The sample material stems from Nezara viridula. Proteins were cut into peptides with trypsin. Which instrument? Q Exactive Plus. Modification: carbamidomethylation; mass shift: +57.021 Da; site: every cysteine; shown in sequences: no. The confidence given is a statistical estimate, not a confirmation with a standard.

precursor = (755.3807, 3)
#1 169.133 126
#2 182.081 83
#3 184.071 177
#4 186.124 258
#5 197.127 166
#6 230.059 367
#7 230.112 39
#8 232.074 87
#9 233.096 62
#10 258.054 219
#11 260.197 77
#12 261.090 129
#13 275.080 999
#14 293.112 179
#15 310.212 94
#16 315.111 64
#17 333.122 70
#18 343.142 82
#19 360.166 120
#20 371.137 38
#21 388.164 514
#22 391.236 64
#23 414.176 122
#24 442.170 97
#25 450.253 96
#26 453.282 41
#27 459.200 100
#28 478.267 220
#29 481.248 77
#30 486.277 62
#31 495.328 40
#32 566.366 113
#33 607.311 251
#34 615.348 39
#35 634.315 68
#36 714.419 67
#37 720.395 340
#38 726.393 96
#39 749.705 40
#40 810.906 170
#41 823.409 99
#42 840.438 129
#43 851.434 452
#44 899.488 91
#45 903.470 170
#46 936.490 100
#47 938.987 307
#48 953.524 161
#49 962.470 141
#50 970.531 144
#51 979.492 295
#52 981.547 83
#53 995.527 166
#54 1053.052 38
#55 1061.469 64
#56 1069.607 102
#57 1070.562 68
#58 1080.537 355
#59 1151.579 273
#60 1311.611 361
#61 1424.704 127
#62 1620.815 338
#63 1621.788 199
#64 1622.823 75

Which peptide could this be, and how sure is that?
1. CNLAGKPVICATQMLESMIK: 0.99

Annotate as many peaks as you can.
275.08 [b2], 388.16 [b3], 851.43 [y7], 1311.61 [y11], 1080.54 [y9], 720.40 [y6], 1620.82 [y14], 938.99 [y17^2+], 979.49 [y8], 1151.58 [y10], 186.12 [internal-GK], 607.31 [y5], 478.27 [y4], 258.05 [b2-NH3], 903.47 [y16^2+], 810.91 [y14^2+], 197.13 [internal-PV], 995.53 [y18^2+], 953.52 [b9], 962.47 [y8-NH3], 840.44 [b8], 1424.70 [y12], 169.13 [internal-PV-CO], 360.17 [a3], 459.20 [b4], 936.49 [b9-NH3], 823.41 [b8-NH3], 442.17 [b4-NH3], 310.21 [internal-PVI], 232.07 [internal-CA], 481.25 [y8-H2O^2+], 260.20 [y2], 333.12 [internal-CAT], 634.32 [b12-H2O^2+], 315.11 [internal-CAT-H2O], 391.24 [y3], 749.71 [precursor-NH3^3+], 230.11 [internal-TQ], 371.14 [b3-NH3]

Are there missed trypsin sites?
None were missed.

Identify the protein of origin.
Pyruvate kinase (NEZAVI_LOCUS10826, A0A9P0MR38), residues 324 to 343.

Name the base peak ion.
m/z 275.080 is identified as b2, representing the first 2 residues (CN), charge 1+.